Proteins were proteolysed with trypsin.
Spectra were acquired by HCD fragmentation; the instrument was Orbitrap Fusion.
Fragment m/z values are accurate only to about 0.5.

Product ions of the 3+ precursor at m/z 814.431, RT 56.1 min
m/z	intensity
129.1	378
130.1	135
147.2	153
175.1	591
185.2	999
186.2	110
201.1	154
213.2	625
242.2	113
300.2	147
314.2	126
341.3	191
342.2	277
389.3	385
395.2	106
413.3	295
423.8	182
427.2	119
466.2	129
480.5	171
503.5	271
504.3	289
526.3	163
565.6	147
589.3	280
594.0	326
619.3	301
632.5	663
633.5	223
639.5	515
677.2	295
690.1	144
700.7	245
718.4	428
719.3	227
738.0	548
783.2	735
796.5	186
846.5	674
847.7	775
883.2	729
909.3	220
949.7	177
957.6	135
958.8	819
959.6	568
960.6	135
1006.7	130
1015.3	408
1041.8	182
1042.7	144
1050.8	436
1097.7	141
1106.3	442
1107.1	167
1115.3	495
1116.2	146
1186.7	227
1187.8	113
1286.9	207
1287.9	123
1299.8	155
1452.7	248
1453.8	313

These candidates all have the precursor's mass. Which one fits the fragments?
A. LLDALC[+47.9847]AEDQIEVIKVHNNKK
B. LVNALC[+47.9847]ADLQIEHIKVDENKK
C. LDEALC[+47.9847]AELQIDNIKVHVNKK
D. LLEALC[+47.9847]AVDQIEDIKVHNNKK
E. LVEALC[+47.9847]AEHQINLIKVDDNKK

E, which is LVEALC[+47.9847]AEHQINLIKVDDNKK.

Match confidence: very likely
Peak identities: 129.1 (y1-H2O), 147.2 (y1), 185.2 (a2), 213.2 (b2), 314.2 (a3), 342.2 (b3), 389.3 (y3), 395.2 (b4-H2O), 413.3 (b4), 423.8 (y7++), 480.5 (y8++), 504.3 (y4), 526.3 (b5), 565.6 (y14+++), 589.3 (y15+++), 594.0 (y10++), 619.3 (y5), 639.5 (y16+++), 677.2 (b6 or y17+++), 718.4 (y6), 719.3 (y6 isotope), 783.2 (y13++), 846.5 (y7), 847.7 (y14++), 883.2 (y15++), 949.7 (y16-H2O++), 958.8 (y16++), 959.6 (y8), 960.6 (y8 isotope), 1015.3 (y17++), 1041.8 (y18-H2O++), 1050.8 (y18++), 1115.3 (y19++), 1186.7 (y10), 1187.8 (y10 isotope), 1299.8 (y11)